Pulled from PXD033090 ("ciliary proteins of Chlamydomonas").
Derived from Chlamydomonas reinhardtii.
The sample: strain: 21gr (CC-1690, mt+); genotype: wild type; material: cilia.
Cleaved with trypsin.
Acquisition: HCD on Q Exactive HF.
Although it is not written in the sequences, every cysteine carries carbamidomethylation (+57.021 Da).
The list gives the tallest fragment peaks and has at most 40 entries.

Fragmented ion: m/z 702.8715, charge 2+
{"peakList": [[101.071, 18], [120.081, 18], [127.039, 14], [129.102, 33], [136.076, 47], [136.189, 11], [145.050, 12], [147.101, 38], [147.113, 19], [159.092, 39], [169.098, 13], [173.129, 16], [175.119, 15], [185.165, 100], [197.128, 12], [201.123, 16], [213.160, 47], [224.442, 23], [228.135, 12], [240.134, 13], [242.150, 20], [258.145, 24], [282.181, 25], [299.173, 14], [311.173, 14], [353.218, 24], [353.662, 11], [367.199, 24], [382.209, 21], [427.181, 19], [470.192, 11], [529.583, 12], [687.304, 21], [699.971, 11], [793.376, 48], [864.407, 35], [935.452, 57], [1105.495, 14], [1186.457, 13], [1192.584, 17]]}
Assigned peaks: 185.165 = a2, 935.452 = y9, 793.376 = y7, 213.160 = b2, 136.076 = imm. Y, 864.407 = y8, 129.102 = y1-H2O, 282.181 = b3-H2O, 353.218 = b4-H2O, 258.145 = SAV internal, 367.199 = y3, 242.150 = AVA internal, 147.113 = y1, 427.181 = PDDV internal, 1192.584 = y12, 173.129 = IS-CO internal, 201.123 = IS internal, 169.098 = AP internal, 240.134 = AAP internal
Call: VISAVAAPDDVYGK
Estimated probability: 90%
PTMs: none | Molecular formula: C63H101N15O21 | Precursor mass error: -0.9 ppm | Share of listed intensity explained: 63% | Cleavages seen: 6 of 13 | Measured neutral mass: 1403.728 Da | Cleavage: one end was not made by the enzyme | Order not shown by the fragments: V1-I2, S3-V5, P8-V11, Y12-G13